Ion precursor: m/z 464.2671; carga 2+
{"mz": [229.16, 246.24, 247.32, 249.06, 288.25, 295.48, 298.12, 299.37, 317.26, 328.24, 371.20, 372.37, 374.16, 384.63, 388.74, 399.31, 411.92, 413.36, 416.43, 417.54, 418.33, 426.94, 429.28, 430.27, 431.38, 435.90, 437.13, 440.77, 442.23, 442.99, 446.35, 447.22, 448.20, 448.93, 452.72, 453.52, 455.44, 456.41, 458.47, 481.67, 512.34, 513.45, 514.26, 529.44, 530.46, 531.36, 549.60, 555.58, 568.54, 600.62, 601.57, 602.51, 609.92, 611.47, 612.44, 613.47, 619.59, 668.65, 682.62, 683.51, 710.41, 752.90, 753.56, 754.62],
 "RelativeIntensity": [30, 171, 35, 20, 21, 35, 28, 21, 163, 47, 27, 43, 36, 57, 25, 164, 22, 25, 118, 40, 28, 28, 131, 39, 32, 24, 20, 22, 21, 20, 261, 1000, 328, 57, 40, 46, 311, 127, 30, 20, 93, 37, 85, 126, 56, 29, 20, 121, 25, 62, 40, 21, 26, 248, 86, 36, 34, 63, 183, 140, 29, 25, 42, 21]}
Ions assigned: {"y_2": 246.24, "y_3": 317.26, "y_4": 416.43, "y_5": 529.44, "b_3": 328.24, "b_4": 399.31, "b_5": 512.34, "b_6": 611.47, "b_7": 682.62, "b_8": 753.56, "precursor-H2O++": 455.44, "y_4 isotope": 417.54, "b_5 isotope": 513.45, "y_5 isotope": 530.46, "b_6 isotope": 612.44, "b_8 isotope": 754.62}
Sequence: [Acetyl]-GDLALVAAR
Chance of being right: 0.99
Mods: acetylation on the N-terminus
Theoretical neutral mass: 926.5185 Da
Error: +1.2 ppm
Bond coverage: 6 of 8
Protein's organism: Selaginella moellendorffii

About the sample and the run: The sample was prepared from Selaginella moellendorffii. Digested with trypsin. Acquired on Orbitrap Fusion Lumos. Expect fragment mass errors of up to 0.5 m/z.